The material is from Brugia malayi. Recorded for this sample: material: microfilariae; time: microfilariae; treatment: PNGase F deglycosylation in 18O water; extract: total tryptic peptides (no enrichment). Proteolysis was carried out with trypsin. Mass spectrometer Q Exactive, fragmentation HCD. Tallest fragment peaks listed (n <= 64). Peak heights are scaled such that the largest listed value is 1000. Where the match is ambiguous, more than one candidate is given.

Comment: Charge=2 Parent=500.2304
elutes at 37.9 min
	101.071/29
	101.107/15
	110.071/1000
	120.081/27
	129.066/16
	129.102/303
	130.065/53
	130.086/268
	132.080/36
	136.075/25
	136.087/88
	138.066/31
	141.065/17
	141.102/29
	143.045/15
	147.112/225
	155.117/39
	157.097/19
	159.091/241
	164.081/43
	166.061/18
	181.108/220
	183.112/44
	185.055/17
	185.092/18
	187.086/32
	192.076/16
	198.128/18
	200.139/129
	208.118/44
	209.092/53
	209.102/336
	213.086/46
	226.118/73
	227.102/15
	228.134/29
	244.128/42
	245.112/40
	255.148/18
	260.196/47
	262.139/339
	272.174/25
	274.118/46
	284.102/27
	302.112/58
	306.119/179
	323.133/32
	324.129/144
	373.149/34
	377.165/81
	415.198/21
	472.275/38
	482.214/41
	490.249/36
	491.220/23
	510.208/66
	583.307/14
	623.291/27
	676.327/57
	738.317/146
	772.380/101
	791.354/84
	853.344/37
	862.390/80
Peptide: HADWLDDK
Confidence: 99%
Modifications: none
Elemental formula: C44H62N12O15
Monoisotopic mass: 998.4458 Da
Residues whose order the peaks leave open: none
Ion assignments:
101.107 → imm K
110.071 → imm H
129.102 → y1-H2O
130.086 → y1-NH3
147.112 → y1
159.091 → imm W
181.108 → a2
209.102 → b2
244.128 → y2-H2O
245.112 → y2-NH3
262.139 → y2
274.118 → internal DW-CO
302.112 → internal DW
306.119 → b3-H2O
324.129 → b3
373.149 → internal ADW
377.165 → y3
415.198 → internal DWL
482.214 → a4
490.249 → y4
491.220 → precursor-H2O++
510.208 → b4
623.291 → b5
676.327 → y5
738.317 → b6
791.354 → y6
853.344 → b7
862.390 → y7